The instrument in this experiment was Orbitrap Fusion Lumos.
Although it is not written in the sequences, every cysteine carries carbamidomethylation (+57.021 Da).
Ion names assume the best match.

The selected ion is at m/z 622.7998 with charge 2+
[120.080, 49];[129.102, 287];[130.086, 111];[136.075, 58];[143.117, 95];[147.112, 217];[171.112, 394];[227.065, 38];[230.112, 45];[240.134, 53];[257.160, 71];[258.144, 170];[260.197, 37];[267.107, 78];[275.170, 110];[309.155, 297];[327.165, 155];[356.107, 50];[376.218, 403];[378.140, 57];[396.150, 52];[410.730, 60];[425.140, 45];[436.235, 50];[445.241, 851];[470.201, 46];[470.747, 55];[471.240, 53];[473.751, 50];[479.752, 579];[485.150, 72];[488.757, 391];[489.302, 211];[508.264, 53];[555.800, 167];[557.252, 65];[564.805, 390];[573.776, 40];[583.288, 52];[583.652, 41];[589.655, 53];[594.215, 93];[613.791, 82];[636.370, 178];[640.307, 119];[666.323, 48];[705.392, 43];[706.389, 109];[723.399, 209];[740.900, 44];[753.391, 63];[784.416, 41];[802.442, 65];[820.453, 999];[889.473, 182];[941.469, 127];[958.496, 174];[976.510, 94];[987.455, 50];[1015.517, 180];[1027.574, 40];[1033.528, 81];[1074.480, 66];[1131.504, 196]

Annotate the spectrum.
147.112: y1 +K | 275.170: y2 +Q | 376.218: y3 +T | 489.302: y4 +L | 636.370: y5 +F | 723.399: y6 +S | 820.453: y7 +P | 410.730: y7^2 | 987.455: y8 +S[Phospho] | 1074.480: y9 +S | 1131.504: y10 +G | 171.112: b2 +LG | 258.144: b3 +S | 425.140: b4 +S[Phospho] | 129.102: y1-H2O | 130.086: y1-NH3 | 257.160: y2-H2O | 705.392: y6-H2O | 802.442: y7-H2O | 889.473: y8-H3PO4 | 445.241: y8-H3PO4^2 | 976.510: y9-H3PO4 | 488.757: y9-H3PO4^2 | 1033.528: y10-H3PO4 | 557.252: y10-H2O^2 | 240.134: b3-H2O | 327.165: b4-H3PO4 | 143.117: a2 | 613.791: precursor-H2O^2 | 230.112: internal TQ | 120.080: imm(F)

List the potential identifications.
LGSS[Phospho]PSFLTQK
P(correct): 95%

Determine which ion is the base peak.
The peak at m/z 820.453 is y7: the last 7 residues (PSFLTQK), charge 1+.

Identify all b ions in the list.
b2, b3 and b4.

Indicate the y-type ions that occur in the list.
y1, y2, y3, y4, y5, y6, y7, y8, y9 and y10.

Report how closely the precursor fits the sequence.
Calculated m/z 622.7998 implies an error of +0.1 ppm.